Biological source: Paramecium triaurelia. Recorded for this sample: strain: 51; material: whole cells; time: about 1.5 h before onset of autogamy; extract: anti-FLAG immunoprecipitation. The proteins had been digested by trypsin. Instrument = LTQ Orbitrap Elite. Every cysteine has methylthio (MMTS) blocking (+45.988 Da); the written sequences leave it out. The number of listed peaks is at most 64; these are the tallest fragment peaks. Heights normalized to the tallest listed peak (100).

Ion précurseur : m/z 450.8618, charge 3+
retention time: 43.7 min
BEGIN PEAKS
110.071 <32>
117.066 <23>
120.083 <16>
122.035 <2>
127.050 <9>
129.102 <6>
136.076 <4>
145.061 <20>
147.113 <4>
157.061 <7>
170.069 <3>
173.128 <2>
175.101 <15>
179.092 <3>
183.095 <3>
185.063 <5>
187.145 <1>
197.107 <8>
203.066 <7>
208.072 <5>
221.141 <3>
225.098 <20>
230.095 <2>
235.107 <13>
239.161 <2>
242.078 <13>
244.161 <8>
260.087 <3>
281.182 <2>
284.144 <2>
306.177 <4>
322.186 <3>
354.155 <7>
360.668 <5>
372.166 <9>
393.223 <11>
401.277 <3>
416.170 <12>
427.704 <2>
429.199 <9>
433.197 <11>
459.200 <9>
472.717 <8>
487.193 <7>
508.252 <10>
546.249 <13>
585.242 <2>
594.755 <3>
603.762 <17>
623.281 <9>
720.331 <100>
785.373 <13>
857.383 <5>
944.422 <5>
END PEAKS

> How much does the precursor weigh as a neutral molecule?
1349.564 Da, from (m/z − 1.00728) × 3.

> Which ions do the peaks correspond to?
* 322.186 = y2
* 393.223 = y3
* 508.252 = y4
* 623.281 = y5
* 720.331 = y6
* 360.668 = y6++
* 857.383 = y7
* 429.199 = y7++
* 944.422 = y8
* 472.717 = y8++
* 546.249 = y9++
* 603.762 = y10++
* 145.061 = b2
* 260.087 = b3
* 594.755 = y10-H2O++
* 127.050 = b2-H2O
* 242.078 = b3-H2O
* 117.066 = a2
* 203.066 = internal-SD
* 225.098 = internal-SH
* 235.107 = internal-FS
* 354.155 = internal-FSH-H2O
* 372.166 = internal-FSH
* 487.193 = internal-DFSH
* 110.071 = imm(H)
* 120.083 = imm(F)

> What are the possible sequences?
GSDFSHPDDAFR
Confidence in the match: almost certain, 99%

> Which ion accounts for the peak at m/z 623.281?
m/z 623.281: y5, the last 5 residues (DDAFR), charge 1+.

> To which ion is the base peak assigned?
m/z 720.331 is y6: the last 6 residues (PDDAFR), charge 1+.

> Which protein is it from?
Uncharacterized protein (POCTA_138.1.T0120036, A0A8S1SJL5, Paramecium octaurelia), residues 1504 to 1515.

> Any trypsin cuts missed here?
None present.